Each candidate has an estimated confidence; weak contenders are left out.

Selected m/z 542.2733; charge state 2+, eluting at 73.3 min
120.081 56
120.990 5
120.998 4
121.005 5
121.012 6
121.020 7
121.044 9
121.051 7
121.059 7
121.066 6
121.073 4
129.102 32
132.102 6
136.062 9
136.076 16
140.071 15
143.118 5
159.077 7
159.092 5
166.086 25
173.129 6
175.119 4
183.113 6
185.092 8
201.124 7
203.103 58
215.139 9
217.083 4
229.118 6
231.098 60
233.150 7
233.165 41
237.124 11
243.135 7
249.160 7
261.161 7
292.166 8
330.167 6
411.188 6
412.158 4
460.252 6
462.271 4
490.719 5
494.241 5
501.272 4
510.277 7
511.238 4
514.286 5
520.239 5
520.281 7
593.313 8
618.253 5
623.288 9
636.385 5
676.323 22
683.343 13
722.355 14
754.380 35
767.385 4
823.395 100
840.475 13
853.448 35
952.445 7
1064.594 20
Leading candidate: TEVAYKMEL (confidence 99%)
Elemental formula: C48H78N10O16S
Calculated monoisotopic mass: 1082.5318 Da
Error: +0.2 ppm
Intensity explained: 45%
Bond coverage: 6 of 8
Protein: Dihydroxyacetone phosphate acyltransferase (GNPAT, O15228)
Position in protein: 367-375
Taxon: Homo sapiens
Measured neutral mass: 1082.532 Da
Order not fixed by the main ion series: T1-E2, K6-M7
Peak annotations: 132.102: y(1), 520.281: y(4), 683.343: y(5), 754.380: y(6), 853.448: y(7), 231.098: b(2), 330.167: b(3), 823.395: b(7), 952.445: b(8), 243.135: y(2)-H2O, 203.103: a(2), 201.124: internal EV-CO, 229.118: internal EV, 292.166: internal YK, 462.271: internal VAYK, 494.241: internal AYKM, 136.076: immonium Y

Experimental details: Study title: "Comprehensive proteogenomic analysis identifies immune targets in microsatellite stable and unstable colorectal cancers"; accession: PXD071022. organism=Homo sapiens. Recorded for this sample: material: primary tumor tissue (colon); clinical group: colorectal adenocarcinoma; extract: HLA class I peptides (W6/32 immunoprecipitation). Peptides analyzed as is, no protease digest. Acquisition was done on Orbitrap Ascend.